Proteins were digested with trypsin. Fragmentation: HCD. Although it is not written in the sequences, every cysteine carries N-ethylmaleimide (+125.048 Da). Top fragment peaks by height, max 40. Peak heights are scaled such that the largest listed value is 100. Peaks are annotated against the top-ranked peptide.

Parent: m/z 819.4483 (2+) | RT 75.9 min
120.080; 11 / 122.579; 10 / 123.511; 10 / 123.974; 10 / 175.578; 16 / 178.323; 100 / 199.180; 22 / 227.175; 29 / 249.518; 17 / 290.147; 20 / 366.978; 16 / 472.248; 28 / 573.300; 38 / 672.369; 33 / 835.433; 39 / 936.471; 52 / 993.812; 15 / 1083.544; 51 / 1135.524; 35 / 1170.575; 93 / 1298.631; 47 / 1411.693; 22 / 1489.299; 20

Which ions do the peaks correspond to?
1170.58 y10
936.47 y8
1083.54 y9
1298.63 y11
835.43 y7
573.30 y5
672.37 y6
227.18 b2
472.25 y4
199.18 a2
120.08 imm(F)

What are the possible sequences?
1. LLLQSFTYVTPAER, probability 0.99

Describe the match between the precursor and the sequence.
We calculate m/z 819.4485, so the error is -0.3 ppm.

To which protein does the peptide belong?
FGENESH: predicted gene_6.241 protein (FGENESH: predicted gene_6.241, A0A0K3CEU1, Rhodotorula toruloides), residues 548 to 561 (other genes whose proteins hold it: 2).

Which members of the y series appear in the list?
y4, y5, y6, y7, y8, y9, y10 and y11.

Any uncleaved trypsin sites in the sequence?
Zero.